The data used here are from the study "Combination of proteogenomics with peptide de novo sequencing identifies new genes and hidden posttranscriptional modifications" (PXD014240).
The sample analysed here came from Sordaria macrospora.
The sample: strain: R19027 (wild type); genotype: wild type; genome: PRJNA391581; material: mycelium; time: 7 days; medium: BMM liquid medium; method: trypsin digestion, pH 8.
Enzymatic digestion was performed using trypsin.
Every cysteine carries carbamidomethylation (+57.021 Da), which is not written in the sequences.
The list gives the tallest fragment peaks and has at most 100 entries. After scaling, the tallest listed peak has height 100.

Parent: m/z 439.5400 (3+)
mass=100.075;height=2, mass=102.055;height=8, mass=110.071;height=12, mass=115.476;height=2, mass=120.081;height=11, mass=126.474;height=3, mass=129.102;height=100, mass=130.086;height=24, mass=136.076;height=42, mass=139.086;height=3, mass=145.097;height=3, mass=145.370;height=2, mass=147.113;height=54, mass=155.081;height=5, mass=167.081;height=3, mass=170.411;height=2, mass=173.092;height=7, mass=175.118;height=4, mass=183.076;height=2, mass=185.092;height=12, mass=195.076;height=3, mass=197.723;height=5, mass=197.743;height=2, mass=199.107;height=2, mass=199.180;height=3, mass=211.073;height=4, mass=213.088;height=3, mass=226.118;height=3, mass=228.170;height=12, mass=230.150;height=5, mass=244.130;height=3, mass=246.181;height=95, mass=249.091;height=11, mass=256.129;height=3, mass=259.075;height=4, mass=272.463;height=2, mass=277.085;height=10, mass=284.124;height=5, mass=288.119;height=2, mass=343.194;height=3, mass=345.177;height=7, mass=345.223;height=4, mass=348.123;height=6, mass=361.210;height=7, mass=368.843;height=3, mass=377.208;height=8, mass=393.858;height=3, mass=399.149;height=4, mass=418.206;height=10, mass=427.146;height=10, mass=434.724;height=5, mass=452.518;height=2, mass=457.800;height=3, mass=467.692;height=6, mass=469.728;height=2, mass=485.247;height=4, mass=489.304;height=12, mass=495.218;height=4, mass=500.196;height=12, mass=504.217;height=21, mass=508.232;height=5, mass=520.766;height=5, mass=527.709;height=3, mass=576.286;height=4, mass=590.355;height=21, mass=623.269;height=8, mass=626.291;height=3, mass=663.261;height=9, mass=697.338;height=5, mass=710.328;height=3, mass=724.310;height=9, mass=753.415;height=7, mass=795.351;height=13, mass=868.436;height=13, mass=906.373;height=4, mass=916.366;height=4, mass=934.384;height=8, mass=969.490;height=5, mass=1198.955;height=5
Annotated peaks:
mz,ion
147.113,y1+
246.181,y2+
361.210,y3+
489.304,y4+
590.355,y5+
753.415,y6+
377.208,y6++
868.436,y7+
434.724,y7++
969.490,y8+
485.247,y8++
520.766,y9++
277.085,b2+
348.123,b3+
129.102,y1-H2O+
130.086,y1-NH3+
228.170,y2-H2O+
343.194,y3-H2O+
576.286,y10-H2O++
213.088,b2-CH4SO+
259.075,b2-H2O+
284.124,b3-CH4SO+
500.196,b5-CH4SO+
663.261,b6-CH4SO+
527.709,b9-NH3++
249.091,a2+
418.206,precursor-CH4SO+++
145.097,int. AT-CO
155.081,int. AT-H2O
173.092,int. AT
230.150,int. TK
244.130,int. KD
288.119,int. ATD
345.177,int. TKD
102.055,imm. E
136.076,imm. Y
Top hit: M[Oxidation]EATDYTKDVK
Conf.: 99%
Competing matches: none in contention
Modifications: oxidation on M1
Molecular formula: C55H89N13O22S
Monoisotopic mass: 1315.5966 Da
Intensity explained: 71%
Backbone bonds with an ion: 9 of 10
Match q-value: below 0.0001
Protein: Mannose-6-phosphate isomerase (SMACR_06928, A0A8S8ZS65)
Taxon: Sordaria macrospora
Residues the ladder does not order: M1-E2